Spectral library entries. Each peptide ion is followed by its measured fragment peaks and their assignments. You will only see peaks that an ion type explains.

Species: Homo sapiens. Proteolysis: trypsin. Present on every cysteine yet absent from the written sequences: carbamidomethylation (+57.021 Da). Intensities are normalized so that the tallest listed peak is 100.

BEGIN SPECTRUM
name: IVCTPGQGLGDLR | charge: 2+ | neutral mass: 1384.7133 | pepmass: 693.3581
m/z       intensity ion
213.157   2         b2
288.198   5         y2
373.186   20        b3
453.241   2         internal PGQGL
456.745   24        y9 2+
460.247   6         y4
474.230   6         b4
507.266   3         y10 2+
573.321   2         y5
587.287   7         y11 2+
630.352   20        y6
684.366   2         prec-H2O 2+
740.401   2         y7-H2O
756.378   2         b7
758.406   4         y7
815.434   9         y8
912.486   100       y9
926.470   2         b9
996.499   2         y10-NH3
1013.526  22        y10
1173.561  33        y11
1272.628  2         y12
END SPECTRUM
Est. probability: 99%